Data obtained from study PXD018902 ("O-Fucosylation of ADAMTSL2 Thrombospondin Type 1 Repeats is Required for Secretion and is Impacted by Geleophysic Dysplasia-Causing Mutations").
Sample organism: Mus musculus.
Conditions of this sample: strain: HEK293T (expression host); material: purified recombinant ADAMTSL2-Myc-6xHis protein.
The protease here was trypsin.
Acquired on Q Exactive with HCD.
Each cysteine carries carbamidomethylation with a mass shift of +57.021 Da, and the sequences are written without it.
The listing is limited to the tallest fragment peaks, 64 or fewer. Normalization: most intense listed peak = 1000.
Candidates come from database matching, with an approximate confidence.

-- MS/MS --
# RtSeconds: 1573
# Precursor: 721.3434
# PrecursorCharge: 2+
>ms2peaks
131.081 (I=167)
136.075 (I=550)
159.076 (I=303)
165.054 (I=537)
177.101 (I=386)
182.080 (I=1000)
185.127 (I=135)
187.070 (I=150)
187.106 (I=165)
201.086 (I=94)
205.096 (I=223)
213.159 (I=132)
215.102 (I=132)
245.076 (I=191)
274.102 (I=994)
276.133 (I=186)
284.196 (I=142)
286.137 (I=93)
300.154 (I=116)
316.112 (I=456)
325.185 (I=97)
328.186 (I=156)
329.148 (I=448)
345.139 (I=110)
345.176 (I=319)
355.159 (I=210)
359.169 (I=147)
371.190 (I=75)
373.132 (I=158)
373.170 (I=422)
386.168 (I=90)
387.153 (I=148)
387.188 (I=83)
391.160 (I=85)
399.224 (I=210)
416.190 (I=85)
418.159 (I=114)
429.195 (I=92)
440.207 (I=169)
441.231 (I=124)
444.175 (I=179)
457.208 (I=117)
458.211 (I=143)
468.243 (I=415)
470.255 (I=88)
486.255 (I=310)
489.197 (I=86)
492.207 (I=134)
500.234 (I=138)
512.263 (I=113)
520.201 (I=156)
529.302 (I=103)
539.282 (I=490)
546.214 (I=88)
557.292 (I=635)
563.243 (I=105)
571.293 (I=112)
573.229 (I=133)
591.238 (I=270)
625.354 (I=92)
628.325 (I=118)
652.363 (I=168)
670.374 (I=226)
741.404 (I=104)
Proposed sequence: SADVLALADEAGFY [confident]
Modified residues: none
Formula: C65H96N14O23
Explained intensity: 73%
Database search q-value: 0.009
Specificity: one end was not made by the enzyme
Annotation:
- 131.08: a2
- 136.08: immonium Y
- 159.08: b2
- 177.10: GF-28 internal
- 182.08: y1
- 185.13: LA internal
- 187.07: AD internal
- 187.11: DV-28 internal
- 201.09: EA internal
- 205.10: GF internal
- 213.16: VL internal
- 215.10: DV internal
- 245.08: DE internal
- 274.10: b3
- 276.13: AGF internal
- 284.20: VLA internal
- 286.14: ADV internal
- 300.15: LAD internal
- 316.11: ADE internal
- 328.19: DVL internal
- 329.15: y2
- 345.18: a4
- 355.16: b4-18
- 371.19: ALAD internal
- 373.13: DEAG internal
- 373.17: b4
- 386.17: y3
- 399.22: ADVL internal
- 429.20: LADE internal
- 457.21: y4
- 468.24: b5-18
- 486.26: b5
- 539.28: b6-18
- 557.29: b6
- 652.36: b7-18
- 670.37: b7
- 741.40: b8